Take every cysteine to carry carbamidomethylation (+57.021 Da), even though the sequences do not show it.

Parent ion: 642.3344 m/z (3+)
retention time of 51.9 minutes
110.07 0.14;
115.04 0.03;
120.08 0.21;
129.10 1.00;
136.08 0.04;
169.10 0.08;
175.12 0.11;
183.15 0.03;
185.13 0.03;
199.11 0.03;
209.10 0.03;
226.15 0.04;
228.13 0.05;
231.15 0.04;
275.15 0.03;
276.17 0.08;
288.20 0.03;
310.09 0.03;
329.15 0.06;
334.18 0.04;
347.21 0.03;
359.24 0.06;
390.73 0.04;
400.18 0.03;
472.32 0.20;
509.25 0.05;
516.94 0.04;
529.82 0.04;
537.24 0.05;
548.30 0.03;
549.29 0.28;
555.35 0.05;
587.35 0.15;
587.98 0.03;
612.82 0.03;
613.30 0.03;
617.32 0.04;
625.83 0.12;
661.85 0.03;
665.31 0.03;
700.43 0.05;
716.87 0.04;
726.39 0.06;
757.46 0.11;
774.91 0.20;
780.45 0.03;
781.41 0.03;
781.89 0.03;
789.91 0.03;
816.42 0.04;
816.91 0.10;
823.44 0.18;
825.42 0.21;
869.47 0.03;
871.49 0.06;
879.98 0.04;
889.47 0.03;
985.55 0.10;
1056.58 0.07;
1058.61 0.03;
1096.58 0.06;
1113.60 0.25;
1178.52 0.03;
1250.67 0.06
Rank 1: FKAEQAHGANNGLDIALR
Reliability: 0.90
Modified residues: none
Theoretical neutral mass: 1923.9915 Da
Precursor mass error: -5.3 ppm
Share of listed intensity explained: 48%
Cleavages seen: 15 of 17
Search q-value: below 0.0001
Precursor neutral mass: 1923.981 Da
Explained peaks: 110.07 H immonium, 120.08 F immonium, 175.12 y1, 185.13 internal IA, 209.10 internal AH, 276.17 b2, 288.20 y2, 329.15 internal AEQ, 347.21 b3, 359.24 y3, 400.18 internal AEQA, 472.32 y4, 548.30 y11-H2O++, 587.35 y5, 617.32 y12-NH3++, 625.83 y12++, 700.43 y6, 716.87 y14-NH3++, 757.46 y7, 789.91 y15++, 816.42 y16-H2O++, 816.91 y16-NH3++, 825.42 y16++, 871.49 y8, 889.47 y17++, 985.55 y9, 1056.58 y10, 1096.58 y11-NH3, 1113.60 y11, 1250.67 y12

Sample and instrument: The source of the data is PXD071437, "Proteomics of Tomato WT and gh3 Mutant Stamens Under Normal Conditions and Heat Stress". This sample is of Solanum lycopersicum origin. The sample: strain: Micro-Tom; material: stamens from 10 mm floral buds. The protein sample was treated with trypsin for digestion. The instrument in this experiment was Q Exactive.